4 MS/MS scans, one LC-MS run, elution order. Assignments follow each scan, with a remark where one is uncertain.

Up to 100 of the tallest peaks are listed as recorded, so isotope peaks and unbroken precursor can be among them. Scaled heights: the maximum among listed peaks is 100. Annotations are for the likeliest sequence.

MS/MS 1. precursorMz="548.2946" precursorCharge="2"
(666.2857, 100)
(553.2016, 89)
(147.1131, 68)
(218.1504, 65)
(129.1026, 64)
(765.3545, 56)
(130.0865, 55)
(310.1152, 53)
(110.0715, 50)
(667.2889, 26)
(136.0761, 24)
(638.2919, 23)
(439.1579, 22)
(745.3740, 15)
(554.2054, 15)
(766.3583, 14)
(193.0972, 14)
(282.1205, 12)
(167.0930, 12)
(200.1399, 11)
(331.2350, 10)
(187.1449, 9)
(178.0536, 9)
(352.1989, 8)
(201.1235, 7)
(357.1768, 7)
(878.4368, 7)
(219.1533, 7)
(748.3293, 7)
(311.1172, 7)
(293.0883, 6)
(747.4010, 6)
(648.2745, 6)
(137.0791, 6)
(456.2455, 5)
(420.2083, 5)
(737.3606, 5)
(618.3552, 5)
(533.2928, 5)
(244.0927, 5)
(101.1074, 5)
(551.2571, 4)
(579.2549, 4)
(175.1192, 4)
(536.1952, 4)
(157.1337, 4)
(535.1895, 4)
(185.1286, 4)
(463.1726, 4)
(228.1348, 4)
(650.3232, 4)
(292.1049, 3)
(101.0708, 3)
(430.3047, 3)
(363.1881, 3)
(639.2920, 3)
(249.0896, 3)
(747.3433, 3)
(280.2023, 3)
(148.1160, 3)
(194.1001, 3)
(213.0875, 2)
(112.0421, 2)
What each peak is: 101.1074 is imm(K); 110.0715 is imm(H); 129.1026 is y1-18; 130.0865 is y1-17; 147.1131 is y1; 148.1160 is y1 M+1; 157.1337 is internal-IA-28; 185.1286 is internal-IA; 200.1399 is y2-18; 201.1235 is y2-17; 218.1504 is y2; 219.1533 is y2 M+1; 228.1348 is internal-NI; 244.0927 is internal-EN; 282.1205 is a2; 292.1049 is b2-18; 310.1152 is b2; 311.1172 is b2 M+1; 331.2350 is y3; 357.1768 is internal-ENI; 430.3047 is y4; 439.1579 is b3; 456.2455 is internal-ENIV; 535.1895 is b4-18; 553.2016 is b4; 554.2054 is b4 M+1; 638.2919 is a5; 639.2920 is a5 M+1; 648.2745 is b5-18; 666.2857 is b5; 667.2889 is b5 M+1; 737.3606 is a6; 747.3433 is b6-18; 748.3293 is b6-17; 765.3545 is b6; 766.3583 is b6 M+1; 878.4368 is b7
Proposed peptide: (cam)-DHENIVIAK
How sure: 70%

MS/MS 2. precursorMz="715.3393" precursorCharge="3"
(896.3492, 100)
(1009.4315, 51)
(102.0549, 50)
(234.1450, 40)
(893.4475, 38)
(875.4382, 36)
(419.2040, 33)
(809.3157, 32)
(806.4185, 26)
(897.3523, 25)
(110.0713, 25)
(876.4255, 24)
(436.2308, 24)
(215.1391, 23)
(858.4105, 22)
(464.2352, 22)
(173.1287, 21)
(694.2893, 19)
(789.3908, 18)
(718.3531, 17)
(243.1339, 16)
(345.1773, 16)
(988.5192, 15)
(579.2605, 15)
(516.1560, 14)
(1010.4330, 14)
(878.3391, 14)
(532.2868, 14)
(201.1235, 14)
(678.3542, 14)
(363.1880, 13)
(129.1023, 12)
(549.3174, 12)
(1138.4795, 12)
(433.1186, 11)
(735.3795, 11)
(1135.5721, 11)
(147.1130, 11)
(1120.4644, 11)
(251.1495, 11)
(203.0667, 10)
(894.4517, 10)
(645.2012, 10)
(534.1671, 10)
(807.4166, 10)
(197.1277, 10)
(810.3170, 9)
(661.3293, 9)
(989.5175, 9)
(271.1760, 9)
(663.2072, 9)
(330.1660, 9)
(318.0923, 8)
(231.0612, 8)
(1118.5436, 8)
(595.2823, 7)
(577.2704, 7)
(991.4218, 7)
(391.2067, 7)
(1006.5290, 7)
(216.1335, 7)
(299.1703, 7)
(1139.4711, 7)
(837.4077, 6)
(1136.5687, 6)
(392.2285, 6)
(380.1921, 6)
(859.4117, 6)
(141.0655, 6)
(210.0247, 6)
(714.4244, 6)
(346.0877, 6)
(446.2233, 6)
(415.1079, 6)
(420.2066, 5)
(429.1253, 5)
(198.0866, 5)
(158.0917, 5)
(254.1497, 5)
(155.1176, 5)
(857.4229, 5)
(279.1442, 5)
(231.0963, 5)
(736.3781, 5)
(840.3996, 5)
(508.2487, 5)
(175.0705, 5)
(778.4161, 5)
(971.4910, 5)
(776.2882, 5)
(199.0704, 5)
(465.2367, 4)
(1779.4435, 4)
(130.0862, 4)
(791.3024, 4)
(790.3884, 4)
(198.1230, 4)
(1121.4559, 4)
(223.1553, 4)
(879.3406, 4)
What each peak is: 102.0549 is imm(E); 110.0713 is imm(H); 129.1023 is y1-18; 130.0862 is y1-17; 147.1130 is y1; 158.0917 is a1; 173.1287 is internal-SL-28; 175.0705 is internal-SD-28; 201.1235 is internal-SL; 203.0667 is internal-SD; 215.1391 is internal-LE-28; 216.1335 is y2-18; 223.1553 is internal-LH-28; 231.0612 is internal-DD; 231.0963 is internal-TE; 234.1450 is y2; 243.1339 is internal-LE; 251.1495 is internal-LH; 271.1760 is a2; 299.1703 is b2; 318.0923 is internal-SDD; 330.1660 is internal-SLE; 345.1773 is y3-18; 346.0877 is internal-DDD; 363.1880 is y3; 380.1921 is internal-HLE; 419.2040 is b3-17; 420.2066 is b3-17 M+1; 433.1186 is internal-SDDD; 436.2308 is b3; 446.2233 is y4-18; 464.2352 is y4; 465.2367 is y4 M+1; 532.2868 is b4-17; 549.3174 is b4; 579.2605 is y5; 661.3293 is b5-17; 678.3542 is b5; 694.2893 is y6; 718.3531 is b6-17; 735.3795 is b6; 736.3781 is b6 M+1; 778.4161 is a7; 789.3908 is b7-17; 790.3884 is b7-17 M+1; 791.3024 is y7-18; 806.4185 is b7; 807.4166 is b7 M+1; 809.3157 is y7; 810.3170 is y7 M+1; 875.4382 is b8-18; 876.4255 is b8-17; 878.3391 is y8-18; 879.3406 is y8-18 M+1; 893.4475 is b8; 894.4517 is b8 M+1; 896.3492 is y8; 897.3523 is y8 M+1; 988.5192 is b9-18; 989.5175 is b9-18 M+1; 991.4218 is y9-18; 1006.5290 is b9; 1009.4315 is y9; 1010.4330 is y9 M+1; 1118.5436 is b10-17; 1120.4644 is y10-18; 1135.5721 is b10; 1136.5687 is b10 M+1; 1138.4795 is y10
Proposed peptide: (cam)-QLHLEGASLELSDDDTESK
How sure: 65%
Other candidates: QLH(cam)LEGASLELSDDDTESK 5%

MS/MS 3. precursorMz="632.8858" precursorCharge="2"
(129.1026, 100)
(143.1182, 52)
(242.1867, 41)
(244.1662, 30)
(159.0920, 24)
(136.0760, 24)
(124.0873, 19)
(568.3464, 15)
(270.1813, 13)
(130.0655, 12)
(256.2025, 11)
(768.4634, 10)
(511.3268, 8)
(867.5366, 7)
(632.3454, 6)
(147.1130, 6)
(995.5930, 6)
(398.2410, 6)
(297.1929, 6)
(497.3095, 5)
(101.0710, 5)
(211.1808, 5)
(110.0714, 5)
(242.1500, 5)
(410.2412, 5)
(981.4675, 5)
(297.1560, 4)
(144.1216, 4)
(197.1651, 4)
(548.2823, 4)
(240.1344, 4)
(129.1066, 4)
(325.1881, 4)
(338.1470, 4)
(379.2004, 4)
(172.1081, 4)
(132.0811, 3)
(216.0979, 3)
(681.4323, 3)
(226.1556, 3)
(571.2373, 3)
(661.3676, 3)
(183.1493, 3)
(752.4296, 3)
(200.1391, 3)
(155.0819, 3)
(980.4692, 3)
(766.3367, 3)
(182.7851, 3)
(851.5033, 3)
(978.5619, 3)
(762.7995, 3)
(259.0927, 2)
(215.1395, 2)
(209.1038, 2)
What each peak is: 101.0710 is imm(Q); 129.1026 is a1; 147.1130 is y1; 155.0819 is internal-GP; 226.1556 is y2-18; 242.1500 is internal-LQ; 242.1867 is a2; 244.1662 is y2; 270.1813 is b2; 325.1881 is internal-IGPG; 398.2410 is b3; 497.3095 is b4; 511.3268 is y5; 568.3464 is y6; 681.4323 is y7; 768.4634 is y8; 851.5033 is b8; 867.5366 is y9; 978.5619 is y10-17; 995.5930 is y10
Proposed peptide: (cam)-VLQVSIGPGLPK
How sure: 70%

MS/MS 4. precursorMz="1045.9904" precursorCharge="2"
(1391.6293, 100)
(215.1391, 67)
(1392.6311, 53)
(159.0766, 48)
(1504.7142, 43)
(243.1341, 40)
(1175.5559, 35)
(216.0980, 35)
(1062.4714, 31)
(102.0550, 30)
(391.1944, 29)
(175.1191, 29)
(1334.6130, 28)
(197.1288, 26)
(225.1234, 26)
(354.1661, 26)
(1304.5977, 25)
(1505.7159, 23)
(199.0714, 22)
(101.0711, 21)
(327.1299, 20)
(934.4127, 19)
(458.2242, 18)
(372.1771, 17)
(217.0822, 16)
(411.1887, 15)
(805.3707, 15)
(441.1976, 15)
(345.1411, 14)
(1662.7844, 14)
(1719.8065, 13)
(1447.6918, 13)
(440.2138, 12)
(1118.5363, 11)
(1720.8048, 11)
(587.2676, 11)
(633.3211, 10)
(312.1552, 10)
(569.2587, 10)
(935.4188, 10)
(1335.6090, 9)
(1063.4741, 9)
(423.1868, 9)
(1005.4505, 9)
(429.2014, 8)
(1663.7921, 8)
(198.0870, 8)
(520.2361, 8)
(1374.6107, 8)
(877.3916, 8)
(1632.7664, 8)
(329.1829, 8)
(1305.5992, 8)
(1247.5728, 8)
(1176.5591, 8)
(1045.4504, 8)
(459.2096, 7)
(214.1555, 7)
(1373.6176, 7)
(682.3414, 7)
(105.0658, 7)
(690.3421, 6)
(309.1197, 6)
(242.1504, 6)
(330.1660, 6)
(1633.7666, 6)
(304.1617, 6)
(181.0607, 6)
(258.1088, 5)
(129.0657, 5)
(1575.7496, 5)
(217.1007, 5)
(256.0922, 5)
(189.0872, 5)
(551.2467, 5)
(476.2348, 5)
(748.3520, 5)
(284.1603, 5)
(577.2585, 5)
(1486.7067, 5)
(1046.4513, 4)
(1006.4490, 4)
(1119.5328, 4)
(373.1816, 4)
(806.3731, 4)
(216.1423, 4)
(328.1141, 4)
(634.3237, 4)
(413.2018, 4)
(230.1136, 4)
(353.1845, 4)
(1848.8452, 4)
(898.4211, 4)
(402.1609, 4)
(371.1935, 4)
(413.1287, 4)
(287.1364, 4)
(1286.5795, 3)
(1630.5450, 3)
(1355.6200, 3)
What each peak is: 101.0711 is imm(Q); 102.0550 is a1; 175.1191 is y1; 189.0872 is internal-ES-28; 198.0870 is internal-SQ-18; 199.0714 is internal-ES-18; 214.1555 is internal-QI-28; 215.1391 is a2; 216.0980 is internal-SQ; 216.1423 is a2 M+1; 217.0822 is internal-ES; 217.1007 is internal-SQ M+1; 225.1234 is b2-18; 230.1136 is internal-QE-28; 242.1504 is internal-QI; 243.1341 is b2; 258.1088 is internal-QE; 287.1364 is y2-17; 304.1617 is y2; 312.1552 is internal-LES-18; 327.1299 is internal-ESQ-18; 329.1829 is internal-SQI; 330.1660 is internal-LES; 345.1411 is internal-ESQ; 353.1845 is internal-ELQ-18; 354.1661 is b3-18; 371.1935 is internal-ELQ; 372.1771 is b3; 373.1816 is y3-18; 391.1944 is y3; 441.1976 is b4-18; 458.2242 is internal-LESQ; 459.2096 is b4; 569.2587 is b5-18; 577.2585 is y4; 587.2676 is b5; 682.3414 is b6-18; 690.3421 is y5; 805.3707 is y6; 806.3731 is y6 M+1; 898.4211 is b8-18; 934.4127 is y7; 935.4188 is y7 M+1; 1062.4714 is y8; 1063.4741 is y8 M+1; 1175.5559 is y9; 1176.5591 is y9 M+1; 1286.5795 is y10-18; 1304.5977 is y10; 1305.5992 is y10 M+1; 1373.6176 is y11-18; 1374.6107 is y11-17; 1391.6293 is y11; 1392.6311 is y11 M+1; 1486.7067 is y12-18; 1504.7142 is y12; 1505.7159 is y12 M+1; 1632.7664 is y13; 1633.7666 is y13 M+1; 1719.8065 is y14; 1720.8048 is y14 M+1; 1848.8452 is y15
Proposed peptide: ELESQISELQEDLE(cam)SER
How sure: 35%
Other candidates: ELESQISELQED(cam)LESER 25%; ELESQISELQE(cam)DLESER 10%

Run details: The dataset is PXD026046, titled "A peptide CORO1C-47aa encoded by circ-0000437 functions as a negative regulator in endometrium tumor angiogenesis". The specimen is from Homo sapiens. Recorded for this sample: strain: Ishikawa; material: cells; treatment: anti-HA immunoprecipitation. Digestion protease: trypsin. Fragmentation: HCD; instrument: LTQ Orbitrap Elite.